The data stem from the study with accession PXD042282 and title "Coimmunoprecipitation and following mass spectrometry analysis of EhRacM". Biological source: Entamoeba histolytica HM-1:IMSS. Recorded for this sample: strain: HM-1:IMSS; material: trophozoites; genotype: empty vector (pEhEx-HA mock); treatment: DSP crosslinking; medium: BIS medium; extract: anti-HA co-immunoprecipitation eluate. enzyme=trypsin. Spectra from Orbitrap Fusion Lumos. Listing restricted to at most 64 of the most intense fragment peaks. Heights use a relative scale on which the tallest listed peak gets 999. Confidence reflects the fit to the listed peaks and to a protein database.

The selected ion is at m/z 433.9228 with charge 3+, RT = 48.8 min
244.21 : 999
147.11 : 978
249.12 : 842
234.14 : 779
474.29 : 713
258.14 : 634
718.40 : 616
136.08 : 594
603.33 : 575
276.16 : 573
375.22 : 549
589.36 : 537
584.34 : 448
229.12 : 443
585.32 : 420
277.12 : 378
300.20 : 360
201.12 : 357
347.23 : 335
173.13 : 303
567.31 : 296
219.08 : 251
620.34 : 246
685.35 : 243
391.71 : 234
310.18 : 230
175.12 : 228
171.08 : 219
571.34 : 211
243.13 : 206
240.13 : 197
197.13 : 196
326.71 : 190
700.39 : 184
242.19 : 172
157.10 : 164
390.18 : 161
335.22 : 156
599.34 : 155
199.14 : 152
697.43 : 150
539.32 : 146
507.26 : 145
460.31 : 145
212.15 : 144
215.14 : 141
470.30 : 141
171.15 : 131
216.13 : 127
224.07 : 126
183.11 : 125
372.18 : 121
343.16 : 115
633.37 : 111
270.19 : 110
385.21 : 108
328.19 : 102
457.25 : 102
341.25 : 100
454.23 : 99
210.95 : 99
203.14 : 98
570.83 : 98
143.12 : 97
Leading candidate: LKVENIEVVEK [confident]
PTMs: none
Elemental formula: C58H102N14O19
Calculated monoisotopic mass: 1298.7446 Da
Error: +1.5 ppm
Protein match: Alkyl sulfatase, putative (EHI_086530, C4M8Z0)
Order not shown by the fragments: L1-K2
Interpreted peaks:
y(1) 147.11
b(2) 242.19
y(2)-H2O 258.14
y(2) 276.16
int EVV-H2O 310.18
int EVV 328.19
b(3) 341.25
int VEN 343.16
y(3) 375.22
b(4) 470.30
y(4) 474.29
b(5)-NH3 567.31
b(5) 584.34
y(5)-H2O 585.32
y(5) 603.33
b(6) 697.43